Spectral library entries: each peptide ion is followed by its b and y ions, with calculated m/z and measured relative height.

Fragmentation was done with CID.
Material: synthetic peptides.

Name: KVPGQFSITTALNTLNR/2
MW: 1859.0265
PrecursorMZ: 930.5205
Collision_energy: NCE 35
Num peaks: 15
402.246 2 y3
503.294 1 y4
617.337 5 y5
730.421 6 y6
801.458 6 y7
816.939 100 y15²⁺
857.488 3 b8
866.473 10 y16²⁺
902.505 22 y8
1003.553 14 y9
1116.637 4 y10
1130.620 2 b11
1203.669 7 y11
1350.738 5 y12
1632.870 3 y15

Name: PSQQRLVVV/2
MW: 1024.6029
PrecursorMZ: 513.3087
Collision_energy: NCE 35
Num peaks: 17
185.092 3 b2
217.155 12 y2
299.159 4 b5²⁺
313.151 2 b3
355.701 14 b6²⁺
405.235 82 b7²⁺
421.266 1 y7²⁺
441.209 17 b4
454.769 100 b8²⁺
585.408 3 y5
597.310 6 b5
710.394 8 b6
713.467 5 y6
809.463 33 b7
841.525 5 y7
908.531 4 b8
928.557 3 y8

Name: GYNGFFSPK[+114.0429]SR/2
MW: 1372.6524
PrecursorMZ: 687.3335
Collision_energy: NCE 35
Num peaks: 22
221.092 1 b2
262.151 4 y2
335.135 3 b3
392.156 7 b4
418.225 1 y6²⁺
491.759 3 y7²⁺
504.289 6 y3
520.270 5 y8²⁺
539.225 14 b5
556.762 7 b9²⁺
577.291 33 y9²⁺
600.278 5 b10²⁺
601.342 74 y4
658.823 36 y10²⁺
773.325 15 b7
835.442 100 y6
870.378 3 b8
982.510 16 y7
1039.532 19 y8
1112.516 5 b9
1153.575 1 y9
1199.548 3 b10

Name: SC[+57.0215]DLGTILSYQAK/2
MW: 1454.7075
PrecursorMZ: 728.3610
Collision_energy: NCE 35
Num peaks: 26
218.150 1 y2
248.070 9 b2
346.208 7 y3
355.198 3 y6²⁺
363.097 30 b3
462.263 3 y8²⁺
476.181 19 b4
509.272 31 y4
533.202 12 b5
547.316 3 y10²⁺
596.304 81 y5
604.830 4 y11²⁺
634.250 16 b6
684.845 19 y12²⁺
709.388 100 y6
747.334 21 b7
822.472 37 y7
860.418 30 b8
923.520 22 y8
947.450 12 b9
980.541 79 y9
1093.625 21 y10
1110.514 3 b10
1208.652 25 y11
1238.572 7 b11
1309.609 10 b12

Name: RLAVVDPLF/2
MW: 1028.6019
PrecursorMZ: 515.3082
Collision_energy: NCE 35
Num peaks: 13
166.086 24 y1
279.170 3 y2
341.230 2 b3
376.223 100 y3
432.769 60 b8²⁺
440.298 6 b4
491.250 31 y4
539.366 36 b5
590.318 4 y5
654.393 41 b6
689.387 3 y6
751.446 17 b7
864.530 81 b8

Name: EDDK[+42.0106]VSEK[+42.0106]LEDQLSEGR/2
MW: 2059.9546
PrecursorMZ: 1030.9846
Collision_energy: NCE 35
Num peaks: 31
361.183 9 y3
448.215 41 y4
530.209 10 b4
561.299 21 y5
564.775 2 b9²⁺
629.278 23 b5
673.333 2 y11²⁺
689.358 24 y6
716.310 4 b6
716.849 3 y12²⁺
804.385 60 y7
845.352 9 b7
851.436 7 y14²⁺
908.950 8 y15²⁺
915.418 6 b15²⁺
933.427 61 y8
1015.458 20 b8
1046.511 54 y9
1128.542 22 b9
1216.617 43 y10
1257.584 19 b10
1345.659 17 y11
1372.611 10 b11
1432.691 100 y12
1500.670 9 b12
1531.760 15 y13
1613.754 23 b13
1700.786 5 b14
1701.865 7 y14
1829.829 6 b15
1886.850 2 b16

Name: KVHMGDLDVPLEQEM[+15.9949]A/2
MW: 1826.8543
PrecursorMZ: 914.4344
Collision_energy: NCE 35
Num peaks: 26
365.230 1 b3
366.133 2 y3
494.192 3 y4
496.270 2 b4
623.234 2 y5
668.318 8 b6
731.872 5 b13²⁺
736.318 2 y6
781.403 5 b7
796.393 18 b14²⁺
833.371 89 y7
850.387 4 y15²⁺
869.911 32 b15²⁺
896.429 33 b8
932.439 14 y8
995.498 100 b9
1047.466 1 y9
1092.551 1 b10
1160.550 4 y10
1205.635 11 b11
1332.599 2 y12
1334.677 15 b12
1462.736 7 b13
1463.639 5 y13
1591.778 4 b14
1600.698 2 y14

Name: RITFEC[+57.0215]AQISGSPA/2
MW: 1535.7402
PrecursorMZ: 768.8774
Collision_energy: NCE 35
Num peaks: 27
274.140 2 y3
331.161 3 y4
371.240 3 b3
418.193 11 y5
439.713 1 b7²⁺
503.742 2 b8²⁺
518.309 5 b4
531.277 8 y6
560.284 8 b9²⁺
603.800 8 b10²⁺
632.311 5 b11²⁺
647.351 9 b5
659.336 8 y7
675.827 57 b12²⁺
724.354 33 b13²⁺
730.373 6 y8
807.382 5 b6
878.419 11 b7
890.404 5 y9
1006.477 19 b8
1019.446 3 y10
1119.562 53 b9
1166.515 2 y11
1206.594 13 b10
1263.615 9 b11
1267.562 2 y12
1350.647 100 b12

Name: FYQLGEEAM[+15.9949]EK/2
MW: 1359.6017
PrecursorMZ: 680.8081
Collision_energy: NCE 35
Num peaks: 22
276.155 2 y2
311.139 11 b2
312.139 1 y5²⁺
405.171 3 y7²⁺
423.191 10 y3
439.198 37 b3
494.228 12 y4
525.742 17 y9²⁺
552.282 25 b4
607.274 7 y10²⁺
609.303 7 b5
623.271 29 y5
738.346 8 b6
752.313 16 y6
809.335 100 y7
867.388 6 b7
922.419 59 y8
938.425 7 b8
1050.477 26 y9
1085.461 4 b9
1213.541 1 y10
1214.503 4 b10

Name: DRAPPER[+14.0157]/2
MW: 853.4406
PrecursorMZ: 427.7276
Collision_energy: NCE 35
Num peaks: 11
189.135 14 y1
256.645 1 y4²⁺
272.135 4 b2
318.177 2 y2
343.172 5 b3
370.214 100 y6²⁺
415.230 9 y3
512.283 12 y4
537.278 1 b5
583.320 10 y5
666.321 14 b6

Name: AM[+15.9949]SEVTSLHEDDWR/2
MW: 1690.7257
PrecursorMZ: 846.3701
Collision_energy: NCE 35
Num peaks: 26
306.112 1 b3
361.198 100 y2
435.154 4 b4
476.225 10 y3
534.223 3 b5
591.252 9 y4
629.297 2 y10²⁺
635.271 3 b6
693.818 3 y11²⁺
720.295 19 y5
722.303 3 b7
737.334 22 y12²⁺
810.852 3 y13²⁺
835.387 3 b8
857.354 44 y6
970.438 18 y7
972.445 12 b9
1057.470 30 y8
1101.488 9 b10
1158.517 48 y9
1216.515 12 b11
1257.586 16 y10
1331.542 94 b12
1386.628 3 y11
1473.661 8 y12
1517.621 3 b13

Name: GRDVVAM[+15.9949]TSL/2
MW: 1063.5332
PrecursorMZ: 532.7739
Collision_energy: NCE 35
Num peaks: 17
214.130 2 b2
219.134 13 y2
320.182 19 y3
329.157 1 b3
373.187 5 b7²⁺
423.711 8 b8²⁺
428.225 11 b4
467.217 100 y4
504.263 7 y9²⁺
527.294 36 b5
598.331 23 b6
637.323 8 y6
736.391 1 y7
745.366 40 b7
846.414 32 b8
851.418 3 y8
933.446 14 b9

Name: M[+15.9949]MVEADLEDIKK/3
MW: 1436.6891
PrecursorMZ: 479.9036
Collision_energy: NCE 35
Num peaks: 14
279.083 5 b2
373.226 35 y6²⁺
378.152 8 b3
388.292 5 y3
430.740 5 y7²⁺
466.258 14 y8²⁺
503.319 11 y4
530.780 32 y9²⁺
580.314 100 y10²⁺
632.361 11 y5
645.834 14 y11²⁺
646.299 14 b11²⁺
693.258 14 b6
745.445 3 y6

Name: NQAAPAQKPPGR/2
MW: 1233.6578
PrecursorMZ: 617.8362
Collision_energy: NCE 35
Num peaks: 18
243.109 20 b2
314.146 28 b3
329.193 2 y3
385.183 17 b4
426.246 68 y4
461.267 4 y9²⁺
496.785 11 y10²⁺
553.273 2 b6
554.341 10 y5
560.815 4 y11²⁺
681.331 5 b7
682.399 7 y6
753.437 3 y7
809.426 10 b8
850.489 100 y8
906.479 2 b9
921.526 20 y9
992.564 16 y10